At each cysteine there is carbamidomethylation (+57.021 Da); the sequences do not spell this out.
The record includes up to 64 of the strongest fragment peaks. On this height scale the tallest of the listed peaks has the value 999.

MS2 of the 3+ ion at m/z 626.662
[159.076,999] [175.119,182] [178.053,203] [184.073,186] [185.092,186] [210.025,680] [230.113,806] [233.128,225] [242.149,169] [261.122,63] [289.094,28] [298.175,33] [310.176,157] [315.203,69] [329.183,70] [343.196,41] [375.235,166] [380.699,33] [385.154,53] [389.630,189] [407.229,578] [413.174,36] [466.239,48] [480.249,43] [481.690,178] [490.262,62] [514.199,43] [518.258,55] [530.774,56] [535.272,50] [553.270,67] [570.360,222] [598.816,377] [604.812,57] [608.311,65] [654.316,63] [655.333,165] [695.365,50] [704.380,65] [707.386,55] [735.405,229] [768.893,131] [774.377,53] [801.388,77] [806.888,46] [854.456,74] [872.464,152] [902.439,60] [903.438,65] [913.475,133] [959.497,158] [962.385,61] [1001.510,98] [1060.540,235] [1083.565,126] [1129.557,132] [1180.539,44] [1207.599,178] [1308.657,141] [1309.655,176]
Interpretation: TGALGAVTFTSHSLQPYK
Assignment confidence: confident
Alternatives: none found
Modified residues: none
Formula: C85H132N22O26
Bonds covered: 11 of 17
Precursor neutral mass: 1876.964 Da
Order not shown by the fragments: T1-G2, G5-V7, S13-Q15, Y17-K18
Annotation: b2+ = 159.076 | b3+ = 230.113 | y3+ = 407.229 | y9+ = 1060.540 | y6+ = 735.405 | int(PY-CO) = 233.128 | y10+ = 1207.599 | y11+ isotope = 1309.655 | int(LQ) = 242.149 | y8+ = 959.497 | y2+ = 310.176 | y7+ = 872.464 | y11+ = 1308.657 | y7-H2O+ = 854.456 | int(SLQ) = 329.183 | a4+ = 315.203 | int(PY) = 261.122 | y9++ = 530.774 | y4-NH3+ = 518.258 | y12-H2O++ = 695.365 | int(HSLQ) = 466.239 | y8++ = 480.249 | b4+ = 343.196

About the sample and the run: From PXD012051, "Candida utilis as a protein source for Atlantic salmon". The specimen is from Salmo salar. Sample details: material: blood plasma. enzyme=trypsin. MS used: Q Exactive.